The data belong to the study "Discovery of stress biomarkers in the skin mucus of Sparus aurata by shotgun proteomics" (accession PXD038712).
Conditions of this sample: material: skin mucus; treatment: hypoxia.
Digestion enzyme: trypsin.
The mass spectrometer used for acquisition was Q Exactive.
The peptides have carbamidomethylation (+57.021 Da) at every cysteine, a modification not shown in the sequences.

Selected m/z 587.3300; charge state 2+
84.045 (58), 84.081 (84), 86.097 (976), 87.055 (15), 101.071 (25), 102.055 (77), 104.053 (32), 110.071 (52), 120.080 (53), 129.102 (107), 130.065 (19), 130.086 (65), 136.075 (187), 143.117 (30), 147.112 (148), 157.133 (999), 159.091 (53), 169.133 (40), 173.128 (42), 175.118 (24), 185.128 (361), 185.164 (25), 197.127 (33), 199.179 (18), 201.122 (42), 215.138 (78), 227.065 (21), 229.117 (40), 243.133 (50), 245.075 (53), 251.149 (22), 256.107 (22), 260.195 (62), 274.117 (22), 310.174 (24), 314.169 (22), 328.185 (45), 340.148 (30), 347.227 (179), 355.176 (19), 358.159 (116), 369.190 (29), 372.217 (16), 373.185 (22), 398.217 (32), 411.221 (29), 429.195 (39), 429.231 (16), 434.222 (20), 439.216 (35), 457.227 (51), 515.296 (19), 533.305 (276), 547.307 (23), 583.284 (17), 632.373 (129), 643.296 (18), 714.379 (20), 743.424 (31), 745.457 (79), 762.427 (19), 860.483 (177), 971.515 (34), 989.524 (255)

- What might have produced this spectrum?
  ALEDLVWSIK
Estimated confidence: 0.99

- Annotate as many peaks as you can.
  imm E-H2O at 84.045; imm K-NH3 at 84.081; imm L/I at 86.097; imm E at 102.055; y1-H2O at 129.102; y1-NH3 at 130.086; y1 at 147.112; a2 at 157.133; imm W at 159.091; int SI-CO at 173.128; b2 at 185.128; int SI at 201.122; int LE-CO at 215.138; int ED-H2O at 227.065; int DL at 229.117; int LE at 243.133; int ED at 245.075; int WS-H2O at 256.107; y2 at 260.195; int WS at 274.117; b3 at 314.169; int DLV at 328.185; int LED-H2O at 340.148; y3 at 347.227; int VWS-H2O at 355.176; int LED at 358.159; int VWS at 373.185; b4 at 429.195; int EDLV at 457.227; y4-H2O at 515.296; y4 at 533.305; y5 at 632.373; y6 at 745.457; y7 at 860.483; y8-H2O at 971.515; y8 at 989.524

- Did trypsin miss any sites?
  None.

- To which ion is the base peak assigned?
  What appears at m/z 157.133 is a2, namely the first 2 residues (AL), charge 1+, minus CO.

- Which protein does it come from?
  Mixed lineage kinase domain like pseudokinase (MLKL, A0A671U353), residues 37 to 46.